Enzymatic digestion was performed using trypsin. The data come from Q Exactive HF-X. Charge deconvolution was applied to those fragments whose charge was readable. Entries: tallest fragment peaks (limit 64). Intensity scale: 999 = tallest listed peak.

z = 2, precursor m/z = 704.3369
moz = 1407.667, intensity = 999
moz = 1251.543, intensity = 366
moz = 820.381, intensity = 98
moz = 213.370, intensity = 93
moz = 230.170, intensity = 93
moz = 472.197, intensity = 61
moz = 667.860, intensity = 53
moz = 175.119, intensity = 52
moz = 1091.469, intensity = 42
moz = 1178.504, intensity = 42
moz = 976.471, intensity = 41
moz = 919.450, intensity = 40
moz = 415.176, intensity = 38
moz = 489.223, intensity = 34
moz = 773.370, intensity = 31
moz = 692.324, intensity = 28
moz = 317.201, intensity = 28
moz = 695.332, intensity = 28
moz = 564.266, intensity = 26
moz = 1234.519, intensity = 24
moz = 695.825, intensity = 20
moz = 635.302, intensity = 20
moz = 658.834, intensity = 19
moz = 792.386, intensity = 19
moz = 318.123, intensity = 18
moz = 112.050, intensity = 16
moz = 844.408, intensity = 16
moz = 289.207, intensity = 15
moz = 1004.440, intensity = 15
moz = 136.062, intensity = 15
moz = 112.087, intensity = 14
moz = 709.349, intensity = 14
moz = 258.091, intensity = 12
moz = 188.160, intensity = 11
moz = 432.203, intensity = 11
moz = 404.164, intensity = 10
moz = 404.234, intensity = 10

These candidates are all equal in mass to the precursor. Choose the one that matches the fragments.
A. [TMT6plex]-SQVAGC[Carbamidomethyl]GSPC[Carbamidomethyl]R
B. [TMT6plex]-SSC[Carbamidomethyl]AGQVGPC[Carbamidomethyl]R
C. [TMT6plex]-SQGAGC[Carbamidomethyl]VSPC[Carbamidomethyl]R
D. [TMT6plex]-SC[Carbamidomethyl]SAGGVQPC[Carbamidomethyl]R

Choose B, [TMT6plex]-SSC[Carbamidomethyl]AGQVGPC[Carbamidomethyl]R. Matching b and y ions: 5 for A, 15 for B, 5 for C and 10 for D.

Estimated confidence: confident
Fragment matches:
immonium R-NH3	112.087
y1+	175.119
cleaved tag	230.170
a1+	289.207
b1+	317.201
y2-NH3+	318.123
b2+	404.234
y3-NH3+	415.176
y3+	432.203
y4-NH3+	472.197
y4+	489.223
b3+	564.266
b4+	635.302
b5+	692.324
precursor-H2O++	695.332
precursor-NH3++	695.825
y7+	773.370
a6+	792.386
b6+	820.381
y8+	844.408
b7+	919.450
b8+	976.471
y9+	1004.440
y10+	1091.469
precursor+	1407.667